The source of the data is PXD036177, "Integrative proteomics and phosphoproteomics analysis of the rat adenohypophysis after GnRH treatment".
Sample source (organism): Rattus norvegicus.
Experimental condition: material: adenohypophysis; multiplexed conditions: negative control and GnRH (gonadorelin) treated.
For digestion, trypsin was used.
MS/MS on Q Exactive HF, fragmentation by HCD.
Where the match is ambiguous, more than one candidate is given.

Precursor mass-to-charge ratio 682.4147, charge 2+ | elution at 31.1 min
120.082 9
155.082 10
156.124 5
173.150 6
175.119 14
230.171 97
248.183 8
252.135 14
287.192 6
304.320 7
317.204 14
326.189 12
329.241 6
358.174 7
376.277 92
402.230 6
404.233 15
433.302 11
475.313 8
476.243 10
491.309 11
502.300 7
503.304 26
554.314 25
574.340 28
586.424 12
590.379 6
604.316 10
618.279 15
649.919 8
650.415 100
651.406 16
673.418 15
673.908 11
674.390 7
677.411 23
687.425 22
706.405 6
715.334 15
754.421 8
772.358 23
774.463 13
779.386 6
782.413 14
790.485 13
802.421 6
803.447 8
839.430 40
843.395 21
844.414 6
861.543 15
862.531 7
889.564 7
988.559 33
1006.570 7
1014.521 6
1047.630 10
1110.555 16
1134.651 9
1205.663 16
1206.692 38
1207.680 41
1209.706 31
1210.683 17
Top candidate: [TMT6plex]-SSVALSVDK[TMT6plex]
Reliability: firm, 99%
Modified residues: a TMT 6/10/11-plex tag on the N-terminus and a TMT 6/10/11-plex tag on K9; Calculated monoisotopic mass: 1362.8124 Da; Error: +1.8 ppm; Source protein: Microtubule-associated protein 4 (Map4, Q5M7W5); Organism: Rattus norvegicus
Ion assignments:
120.082 9 unassigned
155.082 10 unassigned
156.124 5 unassigned
173.150 6 unassigned
175.119 14 unassigned
230.171 97 whole tag
248.183 8 unassigned
252.135 14 unassigned
287.192 6 unassigned
304.320 7 unassigned
317.204 14 b1
326.189 12 unassigned
329.241 6 unassigned
358.174 7 unassigned
376.277 92 y1
402.230 6 unassigned
404.233 15 b2
433.302 11 unassigned
475.313 8 a3
476.243 10 unassigned
491.309 11 y2
502.300 7 unassigned
503.304 26 b3
554.314 25 unassigned
574.340 28 b4
586.424 12 unassigned
590.379 6 y3
604.316 10 unassigned
618.279 15 unassigned
649.919 8 unassigned
650.415 100 unassigned
651.406 16 unassigned
673.418 15 p-H2O++
673.908 11 p-NH3++
674.390 7 unassigned
677.411 23 y4
687.425 22 b5
706.405 6 unassigned
715.334 15 unassigned
754.421 8 unassigned
772.358 23 unassigned
774.463 13 b6
779.386 6 unassigned
782.413 14 unassigned
790.485 13 y5
802.421 6 unassigned
803.447 8 unassigned
839.430 40 unassigned
843.395 21 unassigned
844.414 6 unassigned
861.543 15 unassigned
862.531 7 unassigned
889.564 7 unassigned
988.559 33 b8
1006.570 7 unassigned
1014.521 6 unassigned
1047.630 10 y8
1110.555 16 unassigned
1134.651 9 unassigned
1205.663 16 unassigned
1206.692 38 unassigned
1207.680 41 unassigned
1209.706 31 unassigned
1210.683 17 unassigned